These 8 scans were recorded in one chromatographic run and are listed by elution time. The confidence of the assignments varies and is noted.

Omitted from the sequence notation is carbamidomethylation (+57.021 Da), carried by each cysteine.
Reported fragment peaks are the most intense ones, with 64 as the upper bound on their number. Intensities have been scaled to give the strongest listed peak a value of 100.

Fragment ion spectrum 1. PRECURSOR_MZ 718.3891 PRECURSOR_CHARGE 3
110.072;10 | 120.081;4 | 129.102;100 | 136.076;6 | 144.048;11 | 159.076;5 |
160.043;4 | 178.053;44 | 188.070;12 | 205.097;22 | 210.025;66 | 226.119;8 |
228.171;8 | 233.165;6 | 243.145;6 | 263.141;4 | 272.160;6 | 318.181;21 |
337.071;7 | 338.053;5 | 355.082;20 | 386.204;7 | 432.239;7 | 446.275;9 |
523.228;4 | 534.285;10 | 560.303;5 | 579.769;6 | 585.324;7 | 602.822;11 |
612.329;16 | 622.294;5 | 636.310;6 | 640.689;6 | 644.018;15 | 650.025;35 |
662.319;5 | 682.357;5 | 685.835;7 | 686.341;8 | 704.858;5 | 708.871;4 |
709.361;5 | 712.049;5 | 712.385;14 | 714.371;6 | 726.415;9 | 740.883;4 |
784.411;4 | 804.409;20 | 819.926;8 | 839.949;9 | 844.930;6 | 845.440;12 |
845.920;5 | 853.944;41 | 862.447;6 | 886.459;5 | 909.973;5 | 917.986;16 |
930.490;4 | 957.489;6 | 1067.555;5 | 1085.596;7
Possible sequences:
#1 TGLNKAETAAKHGEAQVKIW selected as M+1 (near certain, 99%)
Elemental formula: C95H154N28O29
Measured neutral mass: 2152.145 Da (M+1 peak)
Annotated peaks: 205.097 is y1 +W; 318.181 is y2 +I; 446.275 is y3 +K; 930.490 is y8; 1067.555 is y9 +H; 534.285 is y9++; 784.411 is y14++; 819.926 is y15++ +A; 159.076 is b2 +TG; 272.160 is b3 +L; 386.204 is b4 +N; 714.371 is b7 +KAE; 886.459 is b9 +TA; 957.489 is b10 +A; 1085.596 is b11 +K; 704.858 is b14++ +HGE; 804.409 is b16++ +AQ; 853.944 is b17++ +V; 917.986 is b18++ +K; 602.822 is b12-H2O++; 844.930 is b17-H2O++; 845.440 is b17-NH3++; 712.049 is p-H2O+++; 712.385 is p-NH3+++; 110.072 is Imm-H

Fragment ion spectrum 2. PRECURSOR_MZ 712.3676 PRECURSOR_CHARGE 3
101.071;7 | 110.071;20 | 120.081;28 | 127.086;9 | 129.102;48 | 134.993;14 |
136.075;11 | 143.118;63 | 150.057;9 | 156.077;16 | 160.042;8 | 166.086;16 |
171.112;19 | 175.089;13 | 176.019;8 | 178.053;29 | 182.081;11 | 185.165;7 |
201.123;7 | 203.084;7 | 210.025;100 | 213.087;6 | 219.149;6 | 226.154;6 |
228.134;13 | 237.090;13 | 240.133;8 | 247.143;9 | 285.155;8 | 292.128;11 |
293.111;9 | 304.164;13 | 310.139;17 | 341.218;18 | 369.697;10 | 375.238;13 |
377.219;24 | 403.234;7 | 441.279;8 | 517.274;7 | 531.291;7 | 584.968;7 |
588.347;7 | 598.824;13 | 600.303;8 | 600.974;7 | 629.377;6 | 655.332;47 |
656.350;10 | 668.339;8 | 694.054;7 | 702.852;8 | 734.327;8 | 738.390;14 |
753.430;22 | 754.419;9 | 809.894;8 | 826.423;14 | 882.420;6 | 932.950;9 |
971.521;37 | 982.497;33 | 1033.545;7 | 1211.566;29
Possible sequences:
#1 GIPDQARVAPSSSDPKSKFF selected as M+1 (toss-up, 60%)
Measured neutral mass: 2134.081 Da (M+1 peak)
Annotated peaks: 166.086 is y1 +F; 753.430 is y6; 377.219 is y6++; 982.497 is y18++; 655.332 is y18+++; 171.112 is b2 +GI; 738.390 is b7; 369.697 is b7++; 143.118 is a2; 441.279 is internal PKSK; 588.347 is internal PKSKF; 101.071 is Imm-Q; 120.081 is Imm-F

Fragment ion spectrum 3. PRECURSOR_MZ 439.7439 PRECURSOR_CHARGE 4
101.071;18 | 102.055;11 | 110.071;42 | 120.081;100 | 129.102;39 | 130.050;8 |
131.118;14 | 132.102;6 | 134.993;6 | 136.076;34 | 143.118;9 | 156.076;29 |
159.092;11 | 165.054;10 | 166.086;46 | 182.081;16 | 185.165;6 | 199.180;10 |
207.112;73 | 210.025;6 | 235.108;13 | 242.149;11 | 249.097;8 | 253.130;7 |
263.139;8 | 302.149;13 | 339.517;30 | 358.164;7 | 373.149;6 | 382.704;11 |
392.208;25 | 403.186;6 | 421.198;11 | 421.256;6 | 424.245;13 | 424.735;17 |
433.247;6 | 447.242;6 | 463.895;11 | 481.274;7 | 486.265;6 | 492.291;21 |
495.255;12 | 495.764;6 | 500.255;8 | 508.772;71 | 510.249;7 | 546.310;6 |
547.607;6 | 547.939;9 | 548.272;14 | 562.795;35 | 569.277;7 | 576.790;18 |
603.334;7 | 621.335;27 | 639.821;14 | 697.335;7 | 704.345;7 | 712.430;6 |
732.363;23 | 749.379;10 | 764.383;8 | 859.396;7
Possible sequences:
#1 QHLEKSAVLQEARVF selected as M+1 (near certain, 99%)
Elemental formula: C78H127N23O23
Taxon: Homo sapiens
Measured neutral mass: 1754.946 Da (M+1 peak)
Annotated peaks: 166.086 is y1 +F; 421.256 is y3 +RV; 492.291 is y4 +A; 621.335 is y5 +E; 749.379 is y6 +Q; 481.274 is y8++ +VL; 447.242 is b8++; 603.334 is y5-H2O; 732.363 is y6-NH3; 249.097 is b2-NH3; 101.071 is a1; 102.055 is Imm-E; 110.071 is Imm-H; 120.081 is Imm-F

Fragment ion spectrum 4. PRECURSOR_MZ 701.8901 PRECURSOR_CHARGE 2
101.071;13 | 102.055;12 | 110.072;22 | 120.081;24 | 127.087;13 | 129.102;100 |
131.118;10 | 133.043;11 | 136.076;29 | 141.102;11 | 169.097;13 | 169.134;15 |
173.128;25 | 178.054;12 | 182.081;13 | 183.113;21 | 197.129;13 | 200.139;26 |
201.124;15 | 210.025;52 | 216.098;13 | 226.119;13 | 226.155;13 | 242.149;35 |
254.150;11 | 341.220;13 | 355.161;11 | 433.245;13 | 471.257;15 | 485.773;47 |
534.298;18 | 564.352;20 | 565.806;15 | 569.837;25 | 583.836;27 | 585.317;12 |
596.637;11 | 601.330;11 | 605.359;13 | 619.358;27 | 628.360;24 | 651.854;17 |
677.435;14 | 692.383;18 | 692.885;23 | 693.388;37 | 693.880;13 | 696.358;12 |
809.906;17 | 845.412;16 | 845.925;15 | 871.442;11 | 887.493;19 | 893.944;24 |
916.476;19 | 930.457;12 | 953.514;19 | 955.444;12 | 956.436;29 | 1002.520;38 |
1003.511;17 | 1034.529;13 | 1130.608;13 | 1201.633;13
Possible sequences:
#1 VTAKDAERAINTL selected as M+1 (near certain, 99%)
Elemental formula: C59H104N18O21
Taxon: Homo sapiens
Measured neutral mass: 1401.766 Da (M+1 peak)
Annotated peaks: 887.493 is y8; 1002.520 is y9 +D; 1130.608 is y10 +K; 565.806 is y10++; 601.330 is y11++ +A; 651.854 is y12++ +T; 201.124 is b2 +VT; 585.317 is b11++; 183.113 is b2-H2O; 254.150 is b3-H2O; 173.128 is a2; 692.383 is p-H2O++; 102.055 is Imm-E; 692.885 is p-H2O++ isotope; 693.388 is p-H2O++ 2nd isotope

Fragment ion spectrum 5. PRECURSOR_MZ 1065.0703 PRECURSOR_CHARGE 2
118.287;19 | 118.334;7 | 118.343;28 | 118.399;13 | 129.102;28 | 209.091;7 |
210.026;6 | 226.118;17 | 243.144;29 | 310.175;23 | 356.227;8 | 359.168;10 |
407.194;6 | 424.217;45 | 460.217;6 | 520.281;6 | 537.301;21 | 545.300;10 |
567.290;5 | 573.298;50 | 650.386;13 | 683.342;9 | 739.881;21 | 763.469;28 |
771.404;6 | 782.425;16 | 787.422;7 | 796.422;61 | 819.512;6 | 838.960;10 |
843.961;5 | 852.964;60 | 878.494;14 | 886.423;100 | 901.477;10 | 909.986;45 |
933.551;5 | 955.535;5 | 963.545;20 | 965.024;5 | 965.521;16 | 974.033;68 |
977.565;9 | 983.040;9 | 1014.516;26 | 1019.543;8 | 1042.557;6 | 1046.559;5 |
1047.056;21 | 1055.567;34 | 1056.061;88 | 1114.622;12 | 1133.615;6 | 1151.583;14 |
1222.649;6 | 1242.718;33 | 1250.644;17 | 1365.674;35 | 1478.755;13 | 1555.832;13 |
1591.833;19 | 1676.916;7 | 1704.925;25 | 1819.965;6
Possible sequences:
#1 SDRTIPTDKHVDLLINKY selected as M+1 (near certain, 99%)
Elemental formula: C94H154N26O30
Taxon: Homo sapiens
Measured neutral mass: 2128.126 Da (M+1 peak)
Annotated peaks: 310.175 is y2 +KY; 424.217 is y3 +N; 537.301 is y4 +I; 650.386 is y5 +L; 763.469 is y6 +L; 878.494 is y7 +D; 977.565 is y8 +V; 1114.622 is y9 +H; 1242.718 is y10 +K; 1555.832 is y13 +PTD; 963.545 is y16++ +RTI; 359.168 is b3 +SDR; 460.217 is b4 +T; 573.298 is b5 +I; 771.404 is b7 +PT; 886.423 is b8 +D; 1014.516 is b9 +K; 1151.583 is b10 +H; 1250.644 is b11 +V; 1365.674 is b12 +D; 683.342 is b12++; 1478.755 is b13 +L; 739.881 is b13++; 1591.833 is b14 +L; 796.422 is b14++; 1704.925 is b15 +I; 852.964 is b15++; 909.986 is b16++ +N; 974.033 is b17++ +K; 407.194 is y3-NH3; 520.281 is y4-NH3; 567.290 is b10-H2O++; 787.422 is b14-H2O++; 843.961 is b15-H2O++; 901.477 is b16-NH3++; 965.024 is b17-H2O++; 965.521 is b17-NH3++; 545.300 is a5; 1222.649 is a11; 1055.567 is p-H2O++; 1056.061 is p-NH3++; 243.144 is internal NK; 356.227 is internal INK

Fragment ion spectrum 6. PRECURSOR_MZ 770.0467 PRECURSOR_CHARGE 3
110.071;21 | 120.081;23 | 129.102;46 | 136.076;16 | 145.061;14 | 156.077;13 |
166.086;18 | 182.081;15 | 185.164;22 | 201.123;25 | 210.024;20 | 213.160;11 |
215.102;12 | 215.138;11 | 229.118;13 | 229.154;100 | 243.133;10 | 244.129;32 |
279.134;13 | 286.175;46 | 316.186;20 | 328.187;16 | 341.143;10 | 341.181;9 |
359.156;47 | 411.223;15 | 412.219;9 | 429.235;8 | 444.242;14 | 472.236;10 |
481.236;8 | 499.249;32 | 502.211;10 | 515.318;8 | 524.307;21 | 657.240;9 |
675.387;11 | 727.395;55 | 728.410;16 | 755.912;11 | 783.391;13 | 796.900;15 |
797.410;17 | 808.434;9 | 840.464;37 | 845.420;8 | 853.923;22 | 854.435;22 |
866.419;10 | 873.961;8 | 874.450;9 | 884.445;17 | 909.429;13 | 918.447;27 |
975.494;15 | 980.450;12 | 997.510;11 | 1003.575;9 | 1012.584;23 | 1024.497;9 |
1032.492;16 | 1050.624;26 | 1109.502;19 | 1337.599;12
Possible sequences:
#1 SGVDLENGTCSHPLIPDKASPL selected as M+1 (near certain, 99%)
Elemental formula: C98H159N27O35S
Taxon: Homo sapiens
Measured neutral mass: 2307.118 Da (M+1 peak)
Annotated peaks: 229.154 is y2 +PL; 316.186 is y3 +S; 515.318 is y5 +KA; 727.395 is y7 +PD; 1050.624 is y10 +PLI; 796.900 is y15++; 853.923 is y16++ +N; 918.447 is y17++ +E; 1032.492 is y19++ +DL; 145.061 is b2 +SG; 244.129 is b3 +V; 359.156 is b4 +D; 472.236 is b5 +L; 845.420 is y16-NH3++; 909.429 is y17-H2O++; 341.143 is b4-H2O; 444.242 is a5; 328.187 is internal VDL; 341.181 is internal PDK; 412.219 is internal PDKA; 499.249 is internal PDKAS; 110.071 is Imm-H

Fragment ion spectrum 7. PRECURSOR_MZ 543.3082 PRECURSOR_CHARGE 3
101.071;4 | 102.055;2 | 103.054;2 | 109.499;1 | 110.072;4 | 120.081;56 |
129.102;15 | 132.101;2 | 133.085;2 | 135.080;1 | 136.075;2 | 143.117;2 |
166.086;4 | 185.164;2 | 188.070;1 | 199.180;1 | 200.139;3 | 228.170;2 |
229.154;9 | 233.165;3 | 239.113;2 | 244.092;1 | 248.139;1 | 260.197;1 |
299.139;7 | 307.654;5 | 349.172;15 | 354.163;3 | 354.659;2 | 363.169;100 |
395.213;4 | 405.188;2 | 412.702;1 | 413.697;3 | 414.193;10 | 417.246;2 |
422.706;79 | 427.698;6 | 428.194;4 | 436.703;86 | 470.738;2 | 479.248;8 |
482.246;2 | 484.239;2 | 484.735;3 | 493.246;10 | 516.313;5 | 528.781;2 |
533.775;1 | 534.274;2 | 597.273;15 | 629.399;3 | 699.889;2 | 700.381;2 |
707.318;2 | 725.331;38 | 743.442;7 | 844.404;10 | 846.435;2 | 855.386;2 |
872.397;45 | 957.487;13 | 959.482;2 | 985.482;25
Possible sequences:
#1 AKIINNTENLVREL selected as M+1 (toss-up, 50%)
#2 AKIINN[+0.9840]TENLVREL (long shot, 15%)
#3 AKIIN[+0.9840]NTENLVREL (long shot, 15%)
Measured neutral mass: 1626.903 Da (M+1 peak)
Annotated peaks, assuming the first: 132.101 is y1 +L; 417.246 is y3 +RE; 516.313 is y4 +V; 629.399 is y5 +L; 743.442 is y6 +N; 200.139 is b2 +AK; 102.055 is Imm-E

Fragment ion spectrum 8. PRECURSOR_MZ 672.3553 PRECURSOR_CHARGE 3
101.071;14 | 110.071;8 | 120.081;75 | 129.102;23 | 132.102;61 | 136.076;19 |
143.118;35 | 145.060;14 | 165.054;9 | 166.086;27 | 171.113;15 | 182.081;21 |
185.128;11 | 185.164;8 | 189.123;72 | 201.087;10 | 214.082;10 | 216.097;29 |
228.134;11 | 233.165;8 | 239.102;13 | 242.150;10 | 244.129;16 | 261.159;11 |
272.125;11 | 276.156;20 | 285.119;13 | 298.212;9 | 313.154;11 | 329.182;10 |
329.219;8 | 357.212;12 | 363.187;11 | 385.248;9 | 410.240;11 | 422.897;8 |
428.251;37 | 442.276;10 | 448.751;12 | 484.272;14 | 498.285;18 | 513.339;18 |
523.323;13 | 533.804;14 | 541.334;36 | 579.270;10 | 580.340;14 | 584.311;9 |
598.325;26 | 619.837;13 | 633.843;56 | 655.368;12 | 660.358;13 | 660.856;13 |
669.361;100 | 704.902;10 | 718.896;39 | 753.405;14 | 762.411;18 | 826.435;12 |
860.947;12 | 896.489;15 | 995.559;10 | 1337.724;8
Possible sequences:
#1 RKSQGPLEVAEAAVSQSSGL selected as M+1 (near certain, 98%)
Elemental formula: C84H144N26O31
Taxon: Homo sapiens
Measured neutral mass: 2014.044 Da (M+1 peak)
Annotated peaks: 132.102 is y1 +L; 189.123 is y2 +G; 276.156 is y3 +S; 363.187 is y4 +S; 896.489 is b8; 448.751 is b8++; 995.559 is b9 +V; 498.285 is b9++; 533.804 is b10++ +A; 598.325 is b11++ +E; 633.843 is b12++ +A; 1337.724 is b13 +A; 669.361 is b13++; 718.896 is b14++ +V; 762.411 is b15++ +S; 826.435 is b16++ +Q; 171.113 is y2-H2O; 660.358 is b13-H2O++; 753.405 is b15-H2O++; 860.947 is b17-H2O++; 145.060 is internal SG; 201.087 is internal AE; 216.097 is internal SQ; 242.150 is internal AAV; 272.125 is internal AEA; 329.182 is internal AAVS; 101.071 is Imm-Q; 660.856 is b13-H2O++ isotope

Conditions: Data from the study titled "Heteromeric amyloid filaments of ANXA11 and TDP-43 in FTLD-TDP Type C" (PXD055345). Origin (species): Homo sapiens. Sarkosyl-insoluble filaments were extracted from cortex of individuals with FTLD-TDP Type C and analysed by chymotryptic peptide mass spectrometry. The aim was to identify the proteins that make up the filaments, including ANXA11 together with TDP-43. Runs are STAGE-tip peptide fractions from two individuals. Sample details: material: prefrontal cortex, sarkosyl-insoluble filament extract; clinical group: FTLD-TDP type C; extract: sarkosyl-insoluble, chymotrypsin digest; fraction: 4. For digestion, chymotrypsin was used. The measurements used Q Exactive Plus as the mass spectrometer and HCD for fragmentation.